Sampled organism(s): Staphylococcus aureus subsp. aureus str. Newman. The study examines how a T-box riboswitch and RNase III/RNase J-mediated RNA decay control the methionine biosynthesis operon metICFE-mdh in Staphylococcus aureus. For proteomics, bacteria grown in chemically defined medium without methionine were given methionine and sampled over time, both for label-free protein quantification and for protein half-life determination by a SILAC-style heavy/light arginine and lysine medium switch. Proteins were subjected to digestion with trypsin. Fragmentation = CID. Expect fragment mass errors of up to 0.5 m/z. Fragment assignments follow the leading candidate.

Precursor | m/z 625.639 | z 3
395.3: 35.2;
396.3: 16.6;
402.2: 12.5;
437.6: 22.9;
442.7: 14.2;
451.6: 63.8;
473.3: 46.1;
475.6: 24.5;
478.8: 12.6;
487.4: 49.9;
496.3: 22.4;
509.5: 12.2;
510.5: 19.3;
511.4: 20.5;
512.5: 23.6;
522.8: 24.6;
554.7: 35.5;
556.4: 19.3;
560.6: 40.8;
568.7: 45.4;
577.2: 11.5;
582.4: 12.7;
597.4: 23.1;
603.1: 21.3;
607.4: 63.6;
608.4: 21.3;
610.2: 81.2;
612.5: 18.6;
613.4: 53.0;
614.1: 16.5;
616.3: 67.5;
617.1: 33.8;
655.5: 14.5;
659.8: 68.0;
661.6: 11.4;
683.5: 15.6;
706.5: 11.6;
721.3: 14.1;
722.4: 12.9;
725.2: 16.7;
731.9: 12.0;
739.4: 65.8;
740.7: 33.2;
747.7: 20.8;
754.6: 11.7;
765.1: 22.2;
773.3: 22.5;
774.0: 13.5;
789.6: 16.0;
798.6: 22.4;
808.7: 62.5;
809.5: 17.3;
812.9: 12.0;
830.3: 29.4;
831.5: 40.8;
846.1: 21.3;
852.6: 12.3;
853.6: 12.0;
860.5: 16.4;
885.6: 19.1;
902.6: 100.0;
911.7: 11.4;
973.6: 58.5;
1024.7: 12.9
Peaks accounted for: y3 395.3, y4 510.5, y6 739.4, y9++ 522.8, b7 831.5, b12++ 683.5, b14++ 789.6, b15++ 846.1, b4-H2O 496.3, y8++ or b9++ 487.4, y7 or b8 902.6, y8 or b9 973.6
Interpretation: YHNVFGIAAYDNDPLR[+10.0083]
Confidence: very high
Theoretical neutral mass: 1873.8987 Da
Cleavages seen: 6 of 15
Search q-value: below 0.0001